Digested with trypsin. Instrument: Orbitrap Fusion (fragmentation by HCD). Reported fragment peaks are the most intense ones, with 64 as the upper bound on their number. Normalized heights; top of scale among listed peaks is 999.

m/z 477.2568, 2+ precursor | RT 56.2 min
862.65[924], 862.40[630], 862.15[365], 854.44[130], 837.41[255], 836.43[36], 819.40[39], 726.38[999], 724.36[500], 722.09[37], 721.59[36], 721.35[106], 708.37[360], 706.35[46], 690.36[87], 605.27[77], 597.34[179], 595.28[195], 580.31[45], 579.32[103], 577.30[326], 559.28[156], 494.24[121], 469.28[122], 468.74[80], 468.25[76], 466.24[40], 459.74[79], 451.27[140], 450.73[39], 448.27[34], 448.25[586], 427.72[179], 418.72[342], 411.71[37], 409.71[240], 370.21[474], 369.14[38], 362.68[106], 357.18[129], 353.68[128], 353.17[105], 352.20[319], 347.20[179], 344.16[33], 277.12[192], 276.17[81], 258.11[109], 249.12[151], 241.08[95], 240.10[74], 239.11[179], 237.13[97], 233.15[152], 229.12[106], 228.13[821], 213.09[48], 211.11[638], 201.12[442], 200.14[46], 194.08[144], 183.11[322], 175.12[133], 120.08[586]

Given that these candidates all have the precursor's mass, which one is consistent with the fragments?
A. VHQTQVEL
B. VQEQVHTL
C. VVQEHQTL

B, sequence VQEQVHTL.

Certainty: 99%
Annotation:
200.14	a2+
211.11	b2-NH3+
228.13	b2+
233.15	y2+
237.13	VH internal
239.11	HT internal
240.10	QE-H2O internal
258.11	QE internal
352.20	y3-H2O+
357.18	b3+
370.21	y3+
411.71	b7++
418.72	y7-H2O++
427.72	y7++
451.27	y4-H2O+
466.24	QVHT internal
468.25	prec-H2O++
468.74	prec-NH3++
469.28	y4+
494.24	EQVH internal
579.32	y5-H2O+
580.31	y5-NH3+
597.34	y5+
708.37	y6-H2O+
726.38	y6+
836.43	y7-H2O+
837.41	y7-NH3+
854.44	y7+